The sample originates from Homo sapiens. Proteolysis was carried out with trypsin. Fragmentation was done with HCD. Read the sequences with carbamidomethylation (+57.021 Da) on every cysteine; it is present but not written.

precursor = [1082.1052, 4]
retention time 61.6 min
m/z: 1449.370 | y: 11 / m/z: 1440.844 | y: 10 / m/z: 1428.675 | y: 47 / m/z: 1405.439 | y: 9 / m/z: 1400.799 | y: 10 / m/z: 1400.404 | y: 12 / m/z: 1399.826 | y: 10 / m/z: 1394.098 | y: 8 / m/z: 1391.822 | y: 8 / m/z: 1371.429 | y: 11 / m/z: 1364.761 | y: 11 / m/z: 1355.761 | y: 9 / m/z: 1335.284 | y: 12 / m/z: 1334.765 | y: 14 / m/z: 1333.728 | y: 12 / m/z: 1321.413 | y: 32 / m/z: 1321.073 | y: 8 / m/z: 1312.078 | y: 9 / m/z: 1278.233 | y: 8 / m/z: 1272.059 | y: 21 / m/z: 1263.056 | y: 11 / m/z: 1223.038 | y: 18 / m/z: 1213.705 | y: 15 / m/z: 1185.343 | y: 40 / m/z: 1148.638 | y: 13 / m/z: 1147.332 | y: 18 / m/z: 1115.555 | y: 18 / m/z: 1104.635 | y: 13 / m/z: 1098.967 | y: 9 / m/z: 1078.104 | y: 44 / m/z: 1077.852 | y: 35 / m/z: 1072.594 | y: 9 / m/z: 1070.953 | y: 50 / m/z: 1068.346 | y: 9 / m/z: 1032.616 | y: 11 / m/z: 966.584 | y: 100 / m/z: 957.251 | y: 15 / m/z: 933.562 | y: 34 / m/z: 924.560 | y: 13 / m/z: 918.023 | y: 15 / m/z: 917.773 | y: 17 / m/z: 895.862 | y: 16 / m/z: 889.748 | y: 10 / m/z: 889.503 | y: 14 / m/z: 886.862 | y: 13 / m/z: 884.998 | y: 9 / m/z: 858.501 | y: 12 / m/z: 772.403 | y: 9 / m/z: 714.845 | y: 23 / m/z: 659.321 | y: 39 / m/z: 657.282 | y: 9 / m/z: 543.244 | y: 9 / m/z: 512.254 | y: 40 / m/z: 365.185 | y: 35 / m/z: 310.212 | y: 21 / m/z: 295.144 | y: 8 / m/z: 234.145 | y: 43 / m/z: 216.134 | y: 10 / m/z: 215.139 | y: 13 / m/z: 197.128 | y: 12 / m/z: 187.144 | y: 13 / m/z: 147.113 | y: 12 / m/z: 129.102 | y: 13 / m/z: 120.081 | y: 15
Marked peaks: 120.081 -> imm. F, 129.102 -> y1-H2O, 147.113 -> y1, 187.144 -> a2, 197.128 -> b2-H2O, 215.139 -> b2, 216.134 -> y2-H2O, 234.145 -> y2, 295.144 -> FF internal, 310.212 -> b3-H2O, 365.185 -> y3, 512.254 -> y4, 543.244 -> PTDTQ internal, 657.282 -> PTDTQN internal, 659.321 -> y5, 714.845 -> y12^2+, 772.403 -> y6, 895.862 -> b23^3+, 933.562 -> b24^3+, 966.584 -> b25^3+, 1032.616 -> b27^3+, 1070.953 -> b28^3+, 1077.852 -> precursor-NH3^4+, 1078.104 -> precursor-NH3^4+ iso1, 1104.635 -> b29^3+, 1115.555 -> y9, 1147.332 -> b30^3+, 1185.343 -> b31^3+, 1223.038 -> b32^3+, 1272.059 -> b33^3+, 1278.233 -> b22-NH3^2+, 1321.073 -> b34^3+, 1321.413 -> b34^3+ iso1, 1334.765 -> b23-NH3^2+, 1364.761 -> b35^3+, 1399.826 -> b24^2+, 1428.675 -> y12, 1440.844 -> b25-NH3^2+, 1449.370 -> b25^2+
Suggested sequence: ITLLSALVETRTIVRFNRPFLMIIVPTDTQNIFFMSK (prob. 90%)
Mods: none
Error: +1.7 ppm
Explained intensity: 76%
Organism: Homo sapiens
Residues the ladder does not order: I1-T2, L3-I23, P26-T27